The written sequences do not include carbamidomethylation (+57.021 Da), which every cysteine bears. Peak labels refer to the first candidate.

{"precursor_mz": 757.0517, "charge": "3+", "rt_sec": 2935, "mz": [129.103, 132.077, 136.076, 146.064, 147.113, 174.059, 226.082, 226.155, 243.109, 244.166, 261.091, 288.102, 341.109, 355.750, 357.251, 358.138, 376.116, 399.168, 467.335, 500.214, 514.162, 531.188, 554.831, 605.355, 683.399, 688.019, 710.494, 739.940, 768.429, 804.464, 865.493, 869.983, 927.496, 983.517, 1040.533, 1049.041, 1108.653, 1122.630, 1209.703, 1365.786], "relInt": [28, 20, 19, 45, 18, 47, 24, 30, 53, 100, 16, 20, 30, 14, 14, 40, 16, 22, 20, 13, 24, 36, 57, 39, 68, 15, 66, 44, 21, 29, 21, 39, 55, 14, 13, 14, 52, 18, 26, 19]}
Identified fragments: 147.113 y1 +K; 244.166 y2 +P; 357.251 y3 +I; 710.494 y6 +PKK; 355.750 y6++; 1108.653 y9 +PWD; 554.831 y9++; 1209.703 y10 +T; 605.355 y10++; 1365.786 y12 +GV; 683.399 y12++; 739.940 y13++ +I; 804.464 y14++ +E; 869.983 y15++ +M; 927.496 y16++ +D; 174.059 b1 +[+42.0106]-M; 288.102 b2 +N; 531.188 b4 +QD; 129.103 y1-H2O; 226.155 y2-H2O; 467.335 y4-H2O; 514.162 b4-NH3; 146.064 a1; 243.109 int NQ; 261.091 int ME; 358.138 int NQD; 376.116 int DME; 399.168 int PWD; 500.214 int TPWD
Hits: {"[+42.0106]-MNQDMEIGVTPWDPKKIPK": 0.99}
Chemical formula: C101H161N25O30S2
Monoisotopic mass: 2268.1283 Da
Source protein: G protein-activated inward rectifier potassium channel 4 (KCNJ5, P48544)
Position in protein: 9-27
Residues the ladder does not order: G8-V9, P11-D13, P14-K16

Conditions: Species sampled: Homo sapiens. Spectra were acquired by HCD fragmentation.